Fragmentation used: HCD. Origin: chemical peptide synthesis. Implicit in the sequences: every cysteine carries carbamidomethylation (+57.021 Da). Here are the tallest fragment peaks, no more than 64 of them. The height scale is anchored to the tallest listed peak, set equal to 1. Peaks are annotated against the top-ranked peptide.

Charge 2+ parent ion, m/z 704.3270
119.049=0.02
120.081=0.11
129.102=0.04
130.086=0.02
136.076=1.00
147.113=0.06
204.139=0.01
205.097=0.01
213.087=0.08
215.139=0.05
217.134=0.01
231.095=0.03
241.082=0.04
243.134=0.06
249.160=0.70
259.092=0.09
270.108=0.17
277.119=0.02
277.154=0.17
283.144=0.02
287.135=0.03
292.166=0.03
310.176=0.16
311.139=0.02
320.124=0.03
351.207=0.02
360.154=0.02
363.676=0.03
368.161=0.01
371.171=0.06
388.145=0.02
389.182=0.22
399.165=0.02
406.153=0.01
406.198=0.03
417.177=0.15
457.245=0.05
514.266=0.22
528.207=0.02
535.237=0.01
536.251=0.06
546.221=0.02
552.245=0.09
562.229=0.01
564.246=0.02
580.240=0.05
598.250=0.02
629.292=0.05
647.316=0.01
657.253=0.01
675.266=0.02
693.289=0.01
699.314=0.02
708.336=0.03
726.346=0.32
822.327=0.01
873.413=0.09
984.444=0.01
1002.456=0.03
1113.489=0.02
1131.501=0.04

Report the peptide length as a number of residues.
Number of residues: 11.

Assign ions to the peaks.
147.113 = y1 +K, 310.176 = y2 +Y, 457.245 = y3 +F, 514.266 = y4 +G, 629.292 = y5 +D, 726.346 = y6 +P, 363.676 = y6^2, 873.413 = y7 +F, 1002.456 = y8 +E, 1131.501 = y9 +E, 277.154 = b2 +YL, 406.198 = b3 +E, 535.237 = b4 +E, 129.102 = y1-18, 130.086 = y1-17, 292.166 = y2-18, 708.336 = y6-18, 984.444 = y8-18, 1113.489 = y9-18, 249.160 = a2, 205.097 = int. GF, 213.087 = int. PD, 215.139 = int. LE-28, 231.095 = int. EE-28, 241.082 = int. EE-18, 243.134 = int. LE, 259.092 = int. EE, 270.108 = int. PDG, 277.119 = int. EF, 283.144 = int. FY-28, 311.139 = int. FY, 320.124 = int. DGF, 360.154 = int. FPD, 368.161 = int. GFY, 417.177 = int. FPDG, 580.240 = int. PDGFY, 120.081 = immonium F, 136.076 = immonium Y

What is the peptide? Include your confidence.
YLEEFPDGFYK (high, 99%)

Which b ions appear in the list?
b2, b3 and b4.